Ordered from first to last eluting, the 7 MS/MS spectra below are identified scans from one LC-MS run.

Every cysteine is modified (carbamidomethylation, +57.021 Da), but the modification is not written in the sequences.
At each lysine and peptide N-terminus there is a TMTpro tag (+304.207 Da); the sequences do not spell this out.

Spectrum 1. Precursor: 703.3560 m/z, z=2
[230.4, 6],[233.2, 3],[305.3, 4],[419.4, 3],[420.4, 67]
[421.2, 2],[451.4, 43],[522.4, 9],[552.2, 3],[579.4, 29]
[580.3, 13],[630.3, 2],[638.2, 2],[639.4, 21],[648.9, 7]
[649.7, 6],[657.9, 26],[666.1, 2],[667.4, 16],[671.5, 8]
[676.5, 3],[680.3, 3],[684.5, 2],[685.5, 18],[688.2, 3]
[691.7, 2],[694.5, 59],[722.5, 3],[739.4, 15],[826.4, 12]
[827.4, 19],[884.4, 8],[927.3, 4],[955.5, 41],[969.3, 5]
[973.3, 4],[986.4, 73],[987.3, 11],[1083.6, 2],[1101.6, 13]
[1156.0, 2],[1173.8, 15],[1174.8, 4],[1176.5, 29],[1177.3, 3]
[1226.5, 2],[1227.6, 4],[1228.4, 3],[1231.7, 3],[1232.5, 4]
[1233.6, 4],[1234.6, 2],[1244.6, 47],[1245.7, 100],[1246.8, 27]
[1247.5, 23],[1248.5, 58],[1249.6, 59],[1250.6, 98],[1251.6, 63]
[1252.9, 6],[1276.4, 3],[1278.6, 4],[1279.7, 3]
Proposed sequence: DCSCGAK
ID confidence: almost certain, 99%
Could also be: n/a
Protein match: Disintegrin and metalloproteinase domain-containing protein 9 (ADAM9, Q13443)
Precursor neutral mass: 1404.697 Da
Peak annotations:
y1	451.4
y2	522.4
y3	579.4
y4	739.4
y5	826.4
y6	986.4
b1	420.4
b3	667.4
b4	827.4
b5	884.4
b6	955.5
y4-17	722.5
a2	552.2
a3	639.4
precursor-18(2+)	694.5
b1 13C	421.2
y6 13C	987.3

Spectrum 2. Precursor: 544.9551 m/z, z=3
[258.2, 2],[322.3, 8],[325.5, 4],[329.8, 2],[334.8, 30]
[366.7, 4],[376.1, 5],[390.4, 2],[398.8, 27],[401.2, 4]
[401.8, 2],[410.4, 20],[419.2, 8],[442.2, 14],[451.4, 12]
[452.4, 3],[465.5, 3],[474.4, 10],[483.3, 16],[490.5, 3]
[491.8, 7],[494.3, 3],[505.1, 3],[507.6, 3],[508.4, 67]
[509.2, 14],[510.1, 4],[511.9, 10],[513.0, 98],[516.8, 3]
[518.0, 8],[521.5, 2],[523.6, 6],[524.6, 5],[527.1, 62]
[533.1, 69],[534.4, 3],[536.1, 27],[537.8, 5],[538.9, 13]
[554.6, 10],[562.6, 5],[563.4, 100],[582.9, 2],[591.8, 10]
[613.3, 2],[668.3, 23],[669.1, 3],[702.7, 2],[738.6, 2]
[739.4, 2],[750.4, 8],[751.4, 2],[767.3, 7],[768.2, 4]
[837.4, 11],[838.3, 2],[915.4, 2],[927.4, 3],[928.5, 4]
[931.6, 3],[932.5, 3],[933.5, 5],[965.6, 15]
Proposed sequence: AADSTSQCGK
ID confidence: almost certain, 99%
Could also be: n/a
Protein match: Activating transcription factor 7-interacting protein 1 (ATF7IP, Q6VMQ6)
Precursor neutral mass: 1631.843 Da
Peak annotations:
y1	451.4
y2	508.4
y3	668.3
y3(2+)	334.8
y4(2+)	398.8
y5(2+)	442.2
y7(2+)	536.1
b5	750.4
b6	837.4
b7	965.6
b7(2+)	483.3
b8(2+)	563.4
b9(2+)	591.8
b6-18(2+)	410.4
b7-18(2+)	474.4
a3	534.4
precursor-18(3+)	538.9
y1 13C	452.4
y2 13C	509.2
b5 13C	751.4
b6 13C	838.3

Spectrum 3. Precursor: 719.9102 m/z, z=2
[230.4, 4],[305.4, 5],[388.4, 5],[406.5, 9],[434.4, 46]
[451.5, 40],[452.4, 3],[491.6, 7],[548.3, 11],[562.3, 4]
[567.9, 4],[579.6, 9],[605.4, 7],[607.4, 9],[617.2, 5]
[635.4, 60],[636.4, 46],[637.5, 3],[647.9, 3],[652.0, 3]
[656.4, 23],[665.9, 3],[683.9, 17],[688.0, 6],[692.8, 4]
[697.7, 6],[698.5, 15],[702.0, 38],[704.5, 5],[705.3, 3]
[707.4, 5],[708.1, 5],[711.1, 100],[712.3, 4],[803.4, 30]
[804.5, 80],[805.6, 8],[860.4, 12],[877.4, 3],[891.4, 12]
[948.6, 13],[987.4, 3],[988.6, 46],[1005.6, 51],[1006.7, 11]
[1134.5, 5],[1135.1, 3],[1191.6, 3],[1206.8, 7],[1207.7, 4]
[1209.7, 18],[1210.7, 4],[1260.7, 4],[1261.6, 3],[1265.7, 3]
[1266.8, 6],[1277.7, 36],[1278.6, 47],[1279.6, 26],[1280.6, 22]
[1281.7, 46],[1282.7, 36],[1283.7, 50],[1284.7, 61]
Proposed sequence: EGGSPAGQK
ID confidence: almost certain, 99%
Could also be: n/a
Protein match: Protein mono-ADP-ribosyltransferase PARP14 (PARP14, Q460N5)
Precursor neutral mass: 1437.806 Da
Peak annotations:
y1	451.5
y4	707.4
y5	804.5
y6	891.4
y7	948.6
y8	1005.6
b1	434.4
b3	548.3
b4	635.4
b6	803.4
b7	860.4
b8	988.6
y2-17	562.3
a4	607.4
a5	704.5
precursor-18(2+)	711.1
y1 13C	452.4
y5 13C	805.6
y8 13C	1006.7

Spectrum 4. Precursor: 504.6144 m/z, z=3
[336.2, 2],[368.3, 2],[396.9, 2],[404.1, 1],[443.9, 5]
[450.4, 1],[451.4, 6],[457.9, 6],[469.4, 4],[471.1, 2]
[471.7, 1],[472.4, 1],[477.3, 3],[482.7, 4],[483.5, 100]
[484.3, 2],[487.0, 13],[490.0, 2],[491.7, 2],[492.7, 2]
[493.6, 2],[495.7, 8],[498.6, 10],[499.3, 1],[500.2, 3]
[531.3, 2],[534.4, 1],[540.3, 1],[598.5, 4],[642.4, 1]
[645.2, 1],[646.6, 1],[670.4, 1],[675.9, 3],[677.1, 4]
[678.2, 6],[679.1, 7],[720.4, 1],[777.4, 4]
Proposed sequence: TWQGHM[Oxidation]K
ID confidence: highly likely, 90%
Could also be: n/a
Protein match: YLP motif-containing protein 1 (YLPM1, P49750)
Precursor neutral mass: 1510.821 Da
Peak annotations:
y1	451.4
y2	598.5
y4(2+)	396.9
b4	777.4
b5(2+)	457.9
b6(2+)	531.3
precursor-18(3+)	498.6

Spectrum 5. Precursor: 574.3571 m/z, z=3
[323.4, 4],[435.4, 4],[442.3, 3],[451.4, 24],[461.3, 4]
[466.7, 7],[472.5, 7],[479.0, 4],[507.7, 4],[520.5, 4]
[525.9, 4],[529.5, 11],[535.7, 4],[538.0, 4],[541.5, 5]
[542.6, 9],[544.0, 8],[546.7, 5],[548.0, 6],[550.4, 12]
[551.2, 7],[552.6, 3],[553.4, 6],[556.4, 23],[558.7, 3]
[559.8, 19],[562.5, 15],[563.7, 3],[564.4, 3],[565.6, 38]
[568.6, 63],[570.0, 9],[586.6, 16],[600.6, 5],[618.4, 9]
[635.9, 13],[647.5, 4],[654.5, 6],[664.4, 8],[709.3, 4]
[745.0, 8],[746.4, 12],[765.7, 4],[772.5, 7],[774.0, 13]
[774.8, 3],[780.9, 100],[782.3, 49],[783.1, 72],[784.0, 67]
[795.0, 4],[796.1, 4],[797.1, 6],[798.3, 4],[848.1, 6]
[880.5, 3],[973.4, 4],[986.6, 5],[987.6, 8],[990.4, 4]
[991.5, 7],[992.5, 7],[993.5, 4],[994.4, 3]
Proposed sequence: RPLPTSTNVK
ID confidence: almost certain, 99%
Could also be: n/a
Protein match: Mediator of RNA polymerase II transcription subunit 13 (MED13, Q9UHV7)
Precursor neutral mass: 1720.049 Da
Peak annotations:
y1	451.4
y2	550.4
y3	664.4
y7(2+)	525.9
b1	461.3
b7(2+)	529.5
b8(2+)	586.6
b9(2+)	635.9
precursor-18(3+)	568.6

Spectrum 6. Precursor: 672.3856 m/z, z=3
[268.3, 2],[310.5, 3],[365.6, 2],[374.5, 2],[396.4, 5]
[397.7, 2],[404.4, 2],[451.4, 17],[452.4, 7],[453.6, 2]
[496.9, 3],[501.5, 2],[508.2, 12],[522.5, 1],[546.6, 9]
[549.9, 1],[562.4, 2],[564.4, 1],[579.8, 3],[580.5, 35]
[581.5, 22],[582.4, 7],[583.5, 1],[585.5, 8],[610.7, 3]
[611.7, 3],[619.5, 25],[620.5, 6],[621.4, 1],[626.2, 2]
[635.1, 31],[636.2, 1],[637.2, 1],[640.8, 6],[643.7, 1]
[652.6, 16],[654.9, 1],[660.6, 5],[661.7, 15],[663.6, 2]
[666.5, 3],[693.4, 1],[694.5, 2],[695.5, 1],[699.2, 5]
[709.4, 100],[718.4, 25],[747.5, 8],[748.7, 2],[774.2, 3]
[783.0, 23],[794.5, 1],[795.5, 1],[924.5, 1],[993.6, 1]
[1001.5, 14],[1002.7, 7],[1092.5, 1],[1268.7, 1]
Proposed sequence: VPEADGQPAVQPAK
ID confidence: almost certain, 99%
Could also be: n/a
Protein match: Solute carrier family 38 member 10 (SLC38A10, Q9HBR0)
Precursor neutral mass: 2014.135 Da
Peak annotations:
y1	451.4
y3	619.5
y3(2+)	310.5
y4(2+)	374.5
y7(2+)	508.2
b1	404.4
b7	1001.5
b9(2+)	585.5
b10(2+)	635.1
b11(2+)	699.2
b13(2+)	783.0
precursor-18(3+)	666.5
y3 13C	620.5
b7 13C	1002.7

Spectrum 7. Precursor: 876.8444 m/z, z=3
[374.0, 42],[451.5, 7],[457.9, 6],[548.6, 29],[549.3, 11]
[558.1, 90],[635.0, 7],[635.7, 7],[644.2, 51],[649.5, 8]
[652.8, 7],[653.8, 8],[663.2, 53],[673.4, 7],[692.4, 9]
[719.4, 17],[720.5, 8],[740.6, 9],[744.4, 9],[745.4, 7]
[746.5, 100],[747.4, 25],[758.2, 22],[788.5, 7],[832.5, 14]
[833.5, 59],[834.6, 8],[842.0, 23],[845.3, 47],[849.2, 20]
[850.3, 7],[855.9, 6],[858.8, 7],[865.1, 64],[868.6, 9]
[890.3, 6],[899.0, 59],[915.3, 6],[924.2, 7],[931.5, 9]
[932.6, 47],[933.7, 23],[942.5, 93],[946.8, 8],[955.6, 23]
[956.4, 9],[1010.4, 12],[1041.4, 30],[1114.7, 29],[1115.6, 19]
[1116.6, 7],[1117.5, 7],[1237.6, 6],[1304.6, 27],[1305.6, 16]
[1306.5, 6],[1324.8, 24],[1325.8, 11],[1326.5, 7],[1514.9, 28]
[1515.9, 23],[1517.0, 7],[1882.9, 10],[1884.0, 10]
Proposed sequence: TAPVASTPSSTPIPALSPPTK
ID confidence: almost certain, 99%
Could also be: n/a
Protein match: Pogo transposable element with ZNF domain (POGZ, Q7Z3K3)
Precursor neutral mass: 2627.511 Da
Peak annotations:
y1	451.5
y3	649.5
y4	746.5
y4(2+)	374.0
y5	833.5
y8	1114.7
y8(2+)	558.1
y10	1324.8
y10(2+)	663.2
y14(2+)	849.2
b4	673.4
b5	744.4
b7	932.6
b11	1304.6
b11(2+)	652.8
b13	1514.9
b13(2+)	758.2
b15(2+)	842.0
b17	1882.9
b17(2+)	942.5
b11-18(2+)	644.2
b12-18(2+)	692.4
y4 13C	747.4
y5 13C	834.6
b7 13C	933.7
y8 13C	1115.6
b11 13C	1305.6
y10 13C	1325.8
b13 13C	1515.9
b17 13C	1884.0

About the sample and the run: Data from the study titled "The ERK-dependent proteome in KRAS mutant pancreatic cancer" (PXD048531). Biological source: Homo sapiens. Recorded for this sample: material: cultured cells; health: pancreatic ductal adenocarcinoma (KRAS mutant); extract: total peptides (global proteome); multiplexed conditions: SCH772984 1 uM vs vehicle (DMSO), 1 h and 24 h; fraction: 16. The digesting enzyme was trypsin. Fragment spectra were generated by CID and measured on Orbitrap Fusion Lumos. Fragment m/z values are accurate only to about 0.5.